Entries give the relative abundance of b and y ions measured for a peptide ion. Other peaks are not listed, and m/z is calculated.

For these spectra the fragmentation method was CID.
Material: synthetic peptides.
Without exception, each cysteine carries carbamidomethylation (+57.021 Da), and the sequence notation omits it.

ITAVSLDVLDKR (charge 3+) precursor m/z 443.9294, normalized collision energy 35
• 152.111 <0.034> (y(2)++)
• 175.119 <0.003> (y(1))
• 209.624 <0.001> (y(3)++)
• 215.139 <0.160> (b(2))
• 266.166 <0.001> (y(4)++)
• 286.176 <0.006> (b(3))
• 303.214 <0.051> (y(2))
• 315.700 <0.052> (y(5)++)
• 385.245 <0.015> (b(4))
• 418.241 <0.004> (y(3))
• 429.756 <0.017> (y(7)++)
• 473.272 <0.101> (y(8)++)
• 522.806 <0.104> (y(9)++)
• 531.325 <0.002> (y(4))
• 558.325 <1.000> (y(10)++)
• 578.335 <0.001> (b(11)++)
• 585.361 <0.002> (b(6))
• 608.848 <0.650> (y(11)++)
• 630.393 <0.004> (y(5))
• 700.388 <0.008> (b(7))
• 745.420 <0.002> (y(6))
• 799.456 <0.001> (b(8))
• 912.540 <0.001> (b(9))
• 945.536 <0.001> (y(8))
• 1027.567 <0.005> (b(10))
• 1044.605 <0.001> (y(9))

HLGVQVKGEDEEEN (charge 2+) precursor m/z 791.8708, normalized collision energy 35
• 251.150 <0.320> (b(2))
• 262.103 <0.013> (y(2))
• 308.172 <0.029> (b(3))
• 391.146 <0.032> (y(3))
• 407.240 <0.240> (b(4))
• 410.245 <0.006> (b(8)++)
• 474.767 <0.047> (b(9)++)
• 475.191 <0.047> (y(8)++)
• 520.189 <0.034> (y(4))
• 532.280 <0.099> (b(10)++)
• 535.299 <0.280> (b(5))
• 596.801 <0.084> (b(11)++)
• 634.367 <0.842> (b(6))
• 635.216 <0.257> (y(5))
• 638.289 <0.044> (y(11)++)
• 661.323 <0.320> (b(12)++)
• 666.799 <0.003> (y(12)++)
• 723.341 <0.130> (y(13)++)
• 725.844 <0.771> (b(13)++)
• 762.462 <0.456> (b(7))
• 764.258 <0.062> (y(6))
• 819.484 <0.051> (b(8))
• 821.280 <0.143> (y(7))
• 948.526 <0.241> (b(9))
• 949.375 <0.445> (y(8))
• 1048.443 <0.208> (y(9))
• 1063.553 <0.461> (b(10))
• 1176.501 <0.141> (y(10))
• 1192.596 <0.218> (b(11))
• 1275.570 <0.064> (y(11))
• 1321.638 <0.168> (b(12))
• 1332.591 <1.000> (y(12))
• 1445.675 <0.107> (y(13))
• 1450.681 <0.017> (b(13))

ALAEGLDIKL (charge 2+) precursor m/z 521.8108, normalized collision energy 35
• 185.128 <0.251> (b(2))
• 256.166 <0.130> (b(3))
• 260.197 <0.502> (y(2))
• 373.281 <0.222> (y(3))
• 385.208 <0.210> (b(4))
• 429.750 <0.208> (y(8)++)
• 442.230 <0.044> (b(5))
• 456.263 <0.456> (b(9)++)
• 486.292 <0.079> (y(9)++)
• 488.308 <0.191> (y(4))
• 555.314 <0.414> (b(6))
• 601.392 <0.080> (y(5))
• 658.413 <0.391> (y(6))
• 670.341 <0.273> (b(7))
• 783.425 <0.898> (b(8))
• 787.456 <0.278> (y(7))
• 858.493 <1.000> (y(8))
• 911.520 <0.363> (b(9))
• 971.577 <0.006> (y(9))

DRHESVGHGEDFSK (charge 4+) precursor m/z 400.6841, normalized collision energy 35
• 117.576 <0.001> (y(2)++)
• 136.571 <0.006> (b(2)++)
• 137.070 <0.001> (b(3)+++)
• 147.113 <0.131> (y(1))
• 180.084 <0.051> (b(4)+++)
• 191.110 <0.278> (y(3)++)
• 205.101 <0.353> (b(3)++)
• 209.094 <0.003> (b(5)+++)
• 234.145 <0.080> (y(2))
• 248.624 <0.006> (y(4)++)
• 261.124 <0.042> (b(7)+++)
• 269.622 <0.527> (b(4)++)
• 272.135 <0.204> (b(2))
• 292.800 <0.016> (y(8)+++)
• 306.811 <0.851> (b(8)+++)
• 313.138 <0.394> (b(5)++)
• 313.145 <0.394> (y(5)++)
• 325.818 <0.302> (b(9)+++)
• 325.823 <0.302> (y(9)+++)
• 341.656 <0.139> (y(6)++)
• 354.833 <0.075> (y(10)+++)
• 368.832 <0.506> (b(10)+++)
• 381.213 <0.769> (y(3))
• 391.183 <0.221> (b(7)++)
• 407.174 <1.000> (b(11)+++)
• 409.194 <0.597> (b(3))
• 410.185 <0.269> (y(7)++)
• 438.696 <0.726> (y(8)++)
• 443.534 <0.168> (y(12)+++)
• 456.197 <0.102> (b(12)+++)
• 459.712 <0.311> (b(8)++)
• 485.208 <0.442> (b(13)+++)
• 488.223 <0.530> (b(9)++)
• 488.230 <0.530> (y(9)++)
• 496.240 <0.583> (y(4))
• 531.746 <0.671> (y(10)++)
• 538.237 <0.061> (b(4))
• 552.745 <0.134> (b(10)++)
• 596.267 <0.259> (y(11)++)
• 610.258 <0.970> (b(11)++)
• 625.269 <0.132> (b(5))
• 625.283 <0.132> (y(5))
• 682.304 <0.638> (y(6))
• 683.792 <0.658> (b(12)++)
• 724.337 <0.044> (b(6))
• 727.308 <0.001> (b(13)++)
• 781.359 <0.090> (b(7))
• 819.363 <0.016> (y(7))
• 876.385 <0.049> (y(8))
• 918.418 <0.006> (b(8))
• 975.439 <0.004> (b(9))
• 975.453 <0.004> (y(9))
• 1219.509 <0.001> (b(11))

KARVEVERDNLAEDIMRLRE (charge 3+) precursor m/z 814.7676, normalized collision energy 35
• 228.158 <0.004> (b(4)++)
• 287.177 <0.012> (y(4)++)
• 304.162 <0.027> (y(2))
• 342.214 <0.012> (b(6)++)
• 356.240 <0.070> (b(3))
• 409.239 <0.182> (y(6)++)
• 417.246 <0.057> (y(3))
• 455.309 <0.027> (b(4))
• 466.753 <0.078> (y(7)++)
• 484.785 <0.060> (b(8)++)
• 531.274 <0.017> (y(8)++)
• 542.299 <0.617> (b(9)++)
• 573.347 <0.054> (y(4))
• 584.352 <0.235> (b(5))
• 599.320 <0.130> (b(10)++)
• 623.335 <0.048> (y(10)++)
• 655.862 <0.097> (b(11)++)
• 680.356 <0.612> (y(11)++)
• 683.420 <0.200> (b(6))
• 691.381 <0.155> (b(12)++)
• 704.387 <0.065> (y(5))
• 737.870 <0.262> (y(12)++)
• 755.902 <1.000> (b(13)++)
• 812.462 <0.011> (b(7))
• 813.416 <0.011> (b(14)++)
• 817.471 <0.022> (y(6))
• 869.958 <0.035> (b(15)++)
• 880.441 <0.047> (y(14)++)
• 929.976 <0.084> (y(15)++)
• 932.498 <0.216> (y(7))
• 968.564 <0.111> (b(8))
• 994.497 <0.041> (y(16)++)
• 1013.529 <0.087> (b(17)++)
• 1044.031 <0.104> (y(17)++)
• 1061.541 <0.032> (y(8))
• 1070.071 <0.114> (b(18)++)
• 1083.591 <0.221> (b(9))
• 1122.082 <0.034> (y(18)++)
• 1132.578 <0.059> (y(9))
• 1148.121 <0.100> (b(19)++)
• 1157.600 <0.213> (y(19)++)
• 1197.633 <0.027> (b(10))
• 1245.662 <0.037> (y(10))
• 1310.718 <0.020> (b(11))
• 1359.705 <0.062> (y(11))
• 1381.755 <0.010> (b(12))
• 1474.732 <0.003> (y(12))
• 1510.797 <0.014> (b(13))
• 1625.824 <0.013> (b(14))
• 1869.949 <0.002> (b(16))

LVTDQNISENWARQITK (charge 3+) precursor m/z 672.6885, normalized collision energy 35
• 213.160 <0.037> (b(2))
• 245.155 <0.001> (y(4)++)
• 248.160 <0.001> (y(2))
• 314.207 <0.009> (b(3))
• 323.206 <0.001> (y(5)++)
• 361.245 <0.001> (y(3))
• 429.234 <0.007> (b(4))
• 451.764 <0.001> (y(7)++)
• 489.303 <0.001> (y(4))
• 508.785 <0.012> (y(8)++)
• 557.293 <0.024> (b(5))
• 573.307 <0.004> (y(9)++)
• 616.823 <0.037> (y(10)++)
• 645.404 <0.008> (y(5))
• 673.365 <0.001> (y(11)++)
• 716.441 <0.001> (y(6))
• 730.386 <0.034> (y(12)++)
• 784.420 <0.005> (b(7))
• 794.416 <0.052> (y(13)++)
• 828.410 <0.002> (b(14)++)
• 851.929 <0.051> (y(14)++)
• 871.452 <0.005> (b(8))
• 902.453 <1.000> (y(15)++)
• 902.521 <1.000> (y(7))
• 935.476 <0.003> (b(16)++)
• 1000.495 <0.001> (b(9))
• 1016.564 <0.001> (y(8))
• 1232.638 <0.001> (y(10))